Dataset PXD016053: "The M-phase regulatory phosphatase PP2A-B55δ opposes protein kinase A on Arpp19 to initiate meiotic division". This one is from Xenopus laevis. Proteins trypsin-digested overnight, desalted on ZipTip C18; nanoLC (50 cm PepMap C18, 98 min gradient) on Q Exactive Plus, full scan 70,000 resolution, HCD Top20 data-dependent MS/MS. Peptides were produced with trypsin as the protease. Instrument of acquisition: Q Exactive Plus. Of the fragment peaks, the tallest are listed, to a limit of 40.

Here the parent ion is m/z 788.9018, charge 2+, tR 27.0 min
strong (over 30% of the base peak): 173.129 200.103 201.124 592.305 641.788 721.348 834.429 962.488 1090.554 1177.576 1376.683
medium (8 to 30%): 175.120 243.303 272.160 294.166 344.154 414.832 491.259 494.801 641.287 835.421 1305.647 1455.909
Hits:
1. TVAQSQQLETSTQR (99%)
Calculated monoisotopic mass: 1575.7853 Da
Share of listed intensity explained: 82%
Bonds covered: 10 of 13
Source protein: Replication factor C subunit 3 (rfc3.L, Q4QQP4)
Residues: 114-127
Organism: Xenopus laevis
Neutral mass: 1575.789 Da
Order not shown by the fragments: T1-V2, S11-Q13
Peak identities:
- a2+, 173.13
- y1+, 175.12
- AQ internal, 200.10
- b2+, 201.12
- b3+, 272.16
- QSQ internal, 344.15
- y4+, 491.26
- y5+, 592.31
- y6+, 721.35
- y7+, 834.43
- y8+, 962.49
- y9+, 1090.55
- y10+, 1177.58
- y11+, 1305.65
- y12+, 1376.68